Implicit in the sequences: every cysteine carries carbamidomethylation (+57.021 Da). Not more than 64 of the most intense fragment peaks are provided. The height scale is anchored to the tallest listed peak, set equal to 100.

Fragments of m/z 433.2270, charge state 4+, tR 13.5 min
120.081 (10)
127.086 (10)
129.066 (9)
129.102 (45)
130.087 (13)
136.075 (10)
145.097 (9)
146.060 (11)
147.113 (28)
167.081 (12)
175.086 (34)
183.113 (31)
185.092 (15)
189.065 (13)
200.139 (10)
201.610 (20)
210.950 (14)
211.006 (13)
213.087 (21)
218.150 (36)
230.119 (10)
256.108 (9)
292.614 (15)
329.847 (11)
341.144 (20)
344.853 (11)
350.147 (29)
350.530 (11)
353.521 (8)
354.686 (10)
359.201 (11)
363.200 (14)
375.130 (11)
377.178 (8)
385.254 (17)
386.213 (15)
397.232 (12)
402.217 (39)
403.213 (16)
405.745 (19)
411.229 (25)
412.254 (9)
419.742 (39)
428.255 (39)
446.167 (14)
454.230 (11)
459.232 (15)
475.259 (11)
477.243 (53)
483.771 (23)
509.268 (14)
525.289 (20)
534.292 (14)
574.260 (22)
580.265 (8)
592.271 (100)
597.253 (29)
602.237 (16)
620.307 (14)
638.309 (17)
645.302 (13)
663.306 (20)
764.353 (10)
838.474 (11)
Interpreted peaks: y(5) = 592.271 | y(4) = 477.243 | b(2)++ = 129.102 | b(7)++ = 419.742 | y(2) = 218.150 | y(1) = 147.113 | b(7)-NH3++ = 411.229 | b(8)++ = 483.771 | y(5)-H2O = 574.260 | int. PD = 213.087 | b(9)-H2O++ = 525.289 | y(6) = 663.306 | int. QPD = 341.144 | b(3) = 385.254 | int. PD-CO = 185.092 | y(4)-H2O = 459.232 | b(6)++ = 363.200 | b(9)++ = 534.292 | int. ADGW(+15.99) = 446.167 | y(1)-NH3 = 130.087 | y(6)-H2O = 645.302 | b(8)-NH3++ = 475.259 | int. DGW(+15.99) = 375.130 | b(7) = 838.474 | int. PDQL = 454.230 | y(7) = 764.353 | b(6)-NH3++ = 354.686 | y(2)-H2O = 200.139
Hits:
1. KKQPDQLQTADGW(+15.99)AK 75%
2. something else 25%
Observed mass: 1728.879 Da

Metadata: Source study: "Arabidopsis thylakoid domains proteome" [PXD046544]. The sample was taken from Arabidopsis thaliana. Experimental condition: strain: Col-0; genotype: wild type; material: thylakoid stroma lamellae fraction. Digestion was done with trypsin. MS instrument: Q Exactive | fragmentation: HCD.